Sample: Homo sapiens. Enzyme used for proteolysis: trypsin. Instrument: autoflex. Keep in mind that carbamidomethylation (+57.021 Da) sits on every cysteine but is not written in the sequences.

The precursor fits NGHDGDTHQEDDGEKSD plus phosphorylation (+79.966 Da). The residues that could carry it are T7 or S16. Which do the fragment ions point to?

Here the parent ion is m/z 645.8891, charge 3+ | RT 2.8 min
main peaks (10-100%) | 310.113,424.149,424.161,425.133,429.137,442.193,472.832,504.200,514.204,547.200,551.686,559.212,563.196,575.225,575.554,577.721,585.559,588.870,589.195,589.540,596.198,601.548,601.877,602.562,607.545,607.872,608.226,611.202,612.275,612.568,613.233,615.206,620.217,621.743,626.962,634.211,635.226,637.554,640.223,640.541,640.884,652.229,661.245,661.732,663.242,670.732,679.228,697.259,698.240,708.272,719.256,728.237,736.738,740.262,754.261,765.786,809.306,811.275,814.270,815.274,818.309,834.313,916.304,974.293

Result: site S16, NGHDGDTHQEDDGEKS[Phospho]D. b(7) at 697.259, b(14)++ at 754.261 and b(15)++ at 818.309: consistent with S16, not with T7.

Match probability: 0.99
Peak labels:
429.137  y(3)
615.206  y(5)
974.293  y(8)
551.686  y(9)++
620.217  y(10)++
670.732  y(11)++
728.237  y(12)++
814.270  y(14)++
588.870  y(15)+++
607.872  y(16)+++
424.161  b(4)
596.198  b(6)
697.259  b(7)
834.313  b(8)
661.245  b(12)++
754.261  b(14)++
818.309  b(15)++
611.202  y(10)-H2O++
621.743  y(11)-H3PO4++
661.732  y(11)-H2O++
719.256  y(12)-H2O++
652.229  b(12)-H2O++
809.306  b(15)-H2O++
613.233  prec-H3PO4+++
640.223  prec-NH3+++
310.113  internal GHD